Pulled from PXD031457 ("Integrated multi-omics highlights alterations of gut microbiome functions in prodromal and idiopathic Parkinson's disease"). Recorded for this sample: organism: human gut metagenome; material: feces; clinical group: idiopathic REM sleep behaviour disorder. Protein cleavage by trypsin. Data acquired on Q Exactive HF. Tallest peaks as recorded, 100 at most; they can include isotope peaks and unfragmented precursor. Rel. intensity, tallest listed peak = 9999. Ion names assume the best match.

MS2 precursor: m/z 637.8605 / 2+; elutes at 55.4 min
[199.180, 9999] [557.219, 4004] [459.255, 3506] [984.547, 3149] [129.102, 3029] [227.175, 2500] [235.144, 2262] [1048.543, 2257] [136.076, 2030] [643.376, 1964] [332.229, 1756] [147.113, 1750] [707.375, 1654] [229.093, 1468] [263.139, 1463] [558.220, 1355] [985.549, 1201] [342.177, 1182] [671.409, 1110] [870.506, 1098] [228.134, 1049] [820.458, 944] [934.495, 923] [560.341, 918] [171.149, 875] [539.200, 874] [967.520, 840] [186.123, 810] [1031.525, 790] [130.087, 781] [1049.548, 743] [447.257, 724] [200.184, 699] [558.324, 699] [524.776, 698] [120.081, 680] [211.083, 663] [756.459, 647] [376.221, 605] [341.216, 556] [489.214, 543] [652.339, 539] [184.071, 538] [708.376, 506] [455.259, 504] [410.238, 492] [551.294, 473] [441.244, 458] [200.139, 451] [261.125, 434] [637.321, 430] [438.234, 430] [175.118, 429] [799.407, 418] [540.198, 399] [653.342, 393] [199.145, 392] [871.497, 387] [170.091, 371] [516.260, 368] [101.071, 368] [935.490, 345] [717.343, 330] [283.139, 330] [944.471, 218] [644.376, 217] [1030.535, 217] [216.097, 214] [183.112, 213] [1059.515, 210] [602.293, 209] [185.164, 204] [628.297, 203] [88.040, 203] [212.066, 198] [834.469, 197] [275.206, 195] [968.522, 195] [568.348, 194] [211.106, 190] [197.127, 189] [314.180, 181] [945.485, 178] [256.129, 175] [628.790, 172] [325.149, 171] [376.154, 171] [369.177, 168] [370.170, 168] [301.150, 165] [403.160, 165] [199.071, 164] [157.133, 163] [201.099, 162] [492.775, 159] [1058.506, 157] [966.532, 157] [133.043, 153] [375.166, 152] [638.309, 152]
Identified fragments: 147.113 y(1), 275.206 y(2), 332.229 y(3), 447.257 y(4), 560.341 y(5), 707.375 y(6), 820.458 y(7), 934.495 y(8), 1048.543 y(9), 524.776 y(9)++, 227.175 b(2), 341.216 b(3), 455.259 b(4), 568.348 b(5), 129.102 y(1)-H2O, 130.087 y(1)-NH3, 643.376 y(6)-CH4SO, 756.459 y(7)-CH4SO, 870.506 y(8)-CH4SO, 984.547 y(9)-CH4SO, 1030.535 y(9)-H2O, 1031.525 y(9)-NH3, 492.775 y(9)-CH4SO++, 516.260 y(9)-NH3++, 438.234 b(4)-NH3, 199.180 a(2), 301.150 int DGK, 342.177 int INN, 375.166 int NIM(+15.99), 376.154 int M(+15.99)LD, 489.214 int NNIM(+15.99), 88.040 immonium D, 200.184 a(2) isotope, 644.376 y(6)-CH4SO isotope, 708.376 y(6) isotope, 985.549 y(9)-CH4SO isotope, 1049.548 y(9) isotope
ID: LINNIM(+15.99)LDGKK [90%]; LINNIM(+15.99)IDGKK [10%]
Mods: oxidation on M6 | Formula: C55H99N15O17S | Bonds covered: 9 of 10 | Residues whose order the peaks leave open: none